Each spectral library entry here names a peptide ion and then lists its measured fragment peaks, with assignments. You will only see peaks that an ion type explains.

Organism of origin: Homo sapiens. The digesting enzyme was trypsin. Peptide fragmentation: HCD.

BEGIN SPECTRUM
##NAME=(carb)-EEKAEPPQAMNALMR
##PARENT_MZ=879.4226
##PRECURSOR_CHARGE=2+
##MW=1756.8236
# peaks
  {173.092, 2} <int(AE-CO)>
  {175.119, 10} <y1>
  {198.123, 2} <int(PQ-CO)>
  {201.087, 6} <int(AE)>
  {226.118, 8} <int(PQ)>
  {306.160, 2} <y2>
  {323.171, 2} <int(PPQ)>
  {412.182, 22} <b3-H2O>
  {413.171, 9} <b3-NH3>
  {419.244, 2} <y3>
  {430.193, 9} <b3>
  {467.728, 2} <y8^2>
  {483.216, 10} <b4-H2O>
  {484.211, 2} <b4-NH3>
  {501.233, 6} <b4>
  {516.259, 11} <y9^2>
  {564.786, 36} <y10^2>
  {569.259, 3} <b10-NH3^2>
  {604.325, 2} <y5>
  {612.271, 2} <b5-H2O>
  {613.253, 3} <b5-NH3>
  {806.394, 3} <y7>
  {1031.507, 7} <y9>
  {1111.544, 3} <y10-NH3>
  {1128.563, 100} <y10>
  {1239.596, 2} <y11-H2O>
  {1257.605, 17} <y11>
  {1328.627, 13} <y12>
END SPECTRUM
Confidence: highly likely, 95%

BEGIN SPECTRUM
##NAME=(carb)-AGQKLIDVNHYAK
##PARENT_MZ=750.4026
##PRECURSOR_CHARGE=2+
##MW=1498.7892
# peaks
  {110.071, 85} <imm(H)>
  {129.102, 100} <y1-H2O>
  {130.086, 34} <y1-NH3>
  {136.075, 44} <imm(Y)>
  {147.113, 61} <y1>
  {201.123, 14} <y2-NH3>
  {218.150, 23} <y2>
  {372.164, 14} <int(HYA)>
  {381.212, 24} <y3>
  {385.218, 8} <b7^2>
  {411.194, 35} <b4-NH3>
  {428.225, 28} <b4>
  {466.201, 8} <int(DVNH)>
  {518.270, 21} <y4>
  {524.281, 23} <b5-NH3>
  {541.307, 7} <b5>
  {632.311, 22} <y5>
  {656.359, 6} <y11-NH3^2>
  {731.379, 35} <y6>
  {829.389, 6} <y7-NH3>
  {846.409, 73} <y7>
  {942.458, 6} <y8-NH3>
  {959.494, 94} <y8>
  {1072.576, 76} <y9>
  {1200.674, 7} <y10>
END SPECTRUM
Confidence: highly likely, 85%
Close rivals: AGQK(carb)LIDVNHYAK (less likely, 15%)